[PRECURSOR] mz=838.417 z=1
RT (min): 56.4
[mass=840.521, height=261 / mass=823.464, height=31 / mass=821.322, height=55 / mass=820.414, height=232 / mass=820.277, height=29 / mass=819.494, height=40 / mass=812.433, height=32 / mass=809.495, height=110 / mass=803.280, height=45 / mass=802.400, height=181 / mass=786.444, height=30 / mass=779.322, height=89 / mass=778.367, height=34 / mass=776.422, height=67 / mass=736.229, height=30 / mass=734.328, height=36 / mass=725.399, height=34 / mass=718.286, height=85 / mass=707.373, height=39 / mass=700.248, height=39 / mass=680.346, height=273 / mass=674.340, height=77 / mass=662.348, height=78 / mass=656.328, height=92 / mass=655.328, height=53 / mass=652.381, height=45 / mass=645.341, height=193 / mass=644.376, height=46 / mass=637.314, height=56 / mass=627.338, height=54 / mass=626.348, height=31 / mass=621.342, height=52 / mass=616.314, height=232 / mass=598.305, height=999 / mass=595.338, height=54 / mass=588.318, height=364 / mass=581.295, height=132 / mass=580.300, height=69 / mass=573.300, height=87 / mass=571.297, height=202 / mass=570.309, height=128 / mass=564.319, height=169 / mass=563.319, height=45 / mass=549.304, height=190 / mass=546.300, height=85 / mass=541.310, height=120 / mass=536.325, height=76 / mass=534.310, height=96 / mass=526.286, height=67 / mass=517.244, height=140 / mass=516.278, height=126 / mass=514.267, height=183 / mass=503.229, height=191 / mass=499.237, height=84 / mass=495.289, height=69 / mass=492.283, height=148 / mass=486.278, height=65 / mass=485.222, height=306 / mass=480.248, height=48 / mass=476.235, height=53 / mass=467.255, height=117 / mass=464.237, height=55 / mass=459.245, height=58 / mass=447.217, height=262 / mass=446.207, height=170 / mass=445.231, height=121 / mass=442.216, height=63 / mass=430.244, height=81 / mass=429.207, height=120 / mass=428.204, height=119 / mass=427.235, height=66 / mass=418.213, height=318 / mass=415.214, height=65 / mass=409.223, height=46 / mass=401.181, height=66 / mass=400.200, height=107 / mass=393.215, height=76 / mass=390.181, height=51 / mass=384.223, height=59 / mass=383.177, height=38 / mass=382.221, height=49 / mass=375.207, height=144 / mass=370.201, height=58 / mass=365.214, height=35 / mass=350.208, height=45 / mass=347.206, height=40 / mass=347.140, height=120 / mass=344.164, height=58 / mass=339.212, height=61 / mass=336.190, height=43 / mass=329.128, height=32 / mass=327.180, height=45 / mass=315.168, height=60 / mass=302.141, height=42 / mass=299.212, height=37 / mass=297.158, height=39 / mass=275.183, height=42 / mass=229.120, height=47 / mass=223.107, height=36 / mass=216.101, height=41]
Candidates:
1. GTMGVGLGF (prob. 99%)
Modifications: none
Explained intensity: 36%
Cleavages seen: 6 of 8
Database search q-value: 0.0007
Protein match: 2-hydroxyacyl-CoA lyase 1 (HACL1, Q9UJ83)
Location: 424-432
Organism: Homo sapiens
Stretches of unproven order: G1-T2, G8-F9
Labelled peaks: 223.107 -> y2, 329.128 -> b4-18, 336.190 -> y3, 347.140 -> b4, 375.207 -> y4-18, 393.215 -> y4, 418.213 -> a5, 446.207 -> b5, 485.222 -> b6-18, 492.283 -> y5, 503.229 -> b6, 549.304 -> y6, 588.318 -> a7, 598.305 -> b7-18, 616.314 -> b7, 655.328 -> b8-18, 680.346 -> y7

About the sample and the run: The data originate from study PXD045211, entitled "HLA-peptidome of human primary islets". Species sampled: Homo sapiens. Sample details: material: pancreatic islets; clinical group: non-diabetic donor; treatment: none (untreated); extract: HLA class I-bound peptides (W6/32 immunoprecipitation). The experiment did not involve protease digestion of the sample. MS/MS acquired on timsTOF SCP.